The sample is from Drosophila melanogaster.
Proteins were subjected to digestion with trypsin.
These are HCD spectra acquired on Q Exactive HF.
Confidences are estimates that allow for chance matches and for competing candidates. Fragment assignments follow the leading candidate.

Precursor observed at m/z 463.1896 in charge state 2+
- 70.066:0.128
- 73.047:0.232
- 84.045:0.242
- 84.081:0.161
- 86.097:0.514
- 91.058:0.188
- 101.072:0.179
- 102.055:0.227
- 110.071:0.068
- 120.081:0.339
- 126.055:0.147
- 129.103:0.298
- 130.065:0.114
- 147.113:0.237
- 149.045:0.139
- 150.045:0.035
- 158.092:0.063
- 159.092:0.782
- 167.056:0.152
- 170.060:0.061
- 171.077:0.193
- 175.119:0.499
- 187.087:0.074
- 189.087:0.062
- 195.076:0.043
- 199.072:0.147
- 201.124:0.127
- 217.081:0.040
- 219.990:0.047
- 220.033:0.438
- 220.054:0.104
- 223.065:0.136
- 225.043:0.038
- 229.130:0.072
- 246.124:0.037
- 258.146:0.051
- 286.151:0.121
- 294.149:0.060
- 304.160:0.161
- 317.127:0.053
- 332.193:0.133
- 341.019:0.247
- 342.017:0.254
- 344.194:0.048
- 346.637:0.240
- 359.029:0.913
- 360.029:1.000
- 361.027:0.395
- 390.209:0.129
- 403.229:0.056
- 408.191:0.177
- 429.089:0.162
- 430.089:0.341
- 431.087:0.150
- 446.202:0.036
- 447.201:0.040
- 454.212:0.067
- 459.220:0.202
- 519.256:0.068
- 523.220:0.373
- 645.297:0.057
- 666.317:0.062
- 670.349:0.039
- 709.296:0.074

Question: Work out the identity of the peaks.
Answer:
147.11	y1
294.15	y2
408.19	y3
523.22	y4
709.30	y5
217.08	b2
129.10	y1-H2O
344.19	y3-CH4SO
459.22	y4-CH4SO
645.30	y5-CH4SO
346.64	y5-NH3²⁺
199.07	b2-H2O
102.06	a1
189.09	a2
84.05	imm(E-H2O)
84.08	imm(K-NH3)
159.09	imm(W)

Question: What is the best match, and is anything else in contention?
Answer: ESWDNM[Oxidation]K
Confidence: near certain, 99%
Could also be: -

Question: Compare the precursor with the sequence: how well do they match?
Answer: The error is -0.1 ppm, given a calculated m/z of 463.1896.

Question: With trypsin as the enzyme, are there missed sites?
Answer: There are none.

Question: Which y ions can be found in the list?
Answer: y1, y2, y3, y4 and y5.